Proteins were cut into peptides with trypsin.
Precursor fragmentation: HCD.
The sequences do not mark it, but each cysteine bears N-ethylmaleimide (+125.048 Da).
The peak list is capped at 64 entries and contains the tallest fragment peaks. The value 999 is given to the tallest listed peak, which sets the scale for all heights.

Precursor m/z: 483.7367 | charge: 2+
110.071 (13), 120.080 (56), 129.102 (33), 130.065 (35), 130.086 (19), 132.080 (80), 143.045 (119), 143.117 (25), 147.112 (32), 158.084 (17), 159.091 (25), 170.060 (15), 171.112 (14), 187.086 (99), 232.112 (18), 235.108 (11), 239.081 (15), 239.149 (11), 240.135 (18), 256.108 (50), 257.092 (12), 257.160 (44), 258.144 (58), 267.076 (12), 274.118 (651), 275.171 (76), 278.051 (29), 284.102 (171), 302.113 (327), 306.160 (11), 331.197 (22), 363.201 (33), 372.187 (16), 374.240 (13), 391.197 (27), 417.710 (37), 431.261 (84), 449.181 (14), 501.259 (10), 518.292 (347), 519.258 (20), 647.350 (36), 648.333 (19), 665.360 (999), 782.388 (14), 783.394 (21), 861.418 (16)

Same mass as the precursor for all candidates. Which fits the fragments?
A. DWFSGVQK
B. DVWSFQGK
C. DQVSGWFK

Choice A (DWFSGVQK).

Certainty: 99%
Fragment assignments: 120.08 (imm. F), 129.10 (y1-18), 130.09 (y1-17), 147.11 (y1), 159.09 (imm. W), 235.11 (internal-FS), 257.16 (y2-18), 258.14 (y2-17), 274.12 (a2), 275.17 (y2), 284.10 (b2-18), 302.11 (b2), 372.19 (internal-SGVQ), 374.24 (y3), 391.20 (internal-FSGV), 417.71 (y7-17^2), 431.26 (y4), 449.18 (b3), 518.29 (y5), 647.35 (y6-18), 648.33 (y6-17), 665.36 (y6)